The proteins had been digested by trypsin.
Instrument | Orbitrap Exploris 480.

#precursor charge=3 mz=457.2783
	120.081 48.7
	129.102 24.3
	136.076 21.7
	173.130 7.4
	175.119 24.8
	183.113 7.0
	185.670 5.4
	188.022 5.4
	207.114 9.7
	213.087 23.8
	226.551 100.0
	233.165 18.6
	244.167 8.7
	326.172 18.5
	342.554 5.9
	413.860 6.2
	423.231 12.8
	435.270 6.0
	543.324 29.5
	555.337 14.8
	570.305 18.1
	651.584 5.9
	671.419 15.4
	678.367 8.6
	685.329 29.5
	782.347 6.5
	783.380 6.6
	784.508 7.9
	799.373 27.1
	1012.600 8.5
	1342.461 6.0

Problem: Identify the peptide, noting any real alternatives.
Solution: LFPDILKPTAVR
How sure: 0.99

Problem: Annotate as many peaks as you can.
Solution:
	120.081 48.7 imm. F
	129.102 24.3 unknown
	136.076 21.7 unknown
	173.130 7.4 unknown
	175.119 24.8 y1
	183.113 7.0 unknown
	185.670 5.4 unknown
	188.022 5.4 unknown
	207.114 9.7 unknown
	213.087 23.8 unknown
	226.551 100.0 unknown
	233.165 18.6 a2
	244.167 8.7 unknown
	326.172 18.5 internal-PDI
	342.554 5.9 unknown
	413.860 6.2 unknown
	423.231 12.8 unknown
	435.270 6.0 unknown
	543.324 29.5 y5
	555.337 14.8 y10^2
	570.305 18.1 unknown
	651.584 5.9 unknown
	671.419 15.4 y6
	678.367 8.6 unknown
	685.329 29.5 unknown
	782.347 6.5 unknown
	783.380 6.6 unknown
	784.508 7.9 y7
	799.373 27.1 unknown
	1012.600 8.5 unknown
	1342.461 6.0 unknown

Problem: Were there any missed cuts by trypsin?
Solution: Count: 0.

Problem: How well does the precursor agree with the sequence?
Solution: The error is +0.1 ppm, given a calculated m/z of 457.2783.

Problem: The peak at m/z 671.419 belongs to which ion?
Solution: m/z: 671.419 | Ion: y6 | Description: the last 6 residues (KPTAVR), charge 1+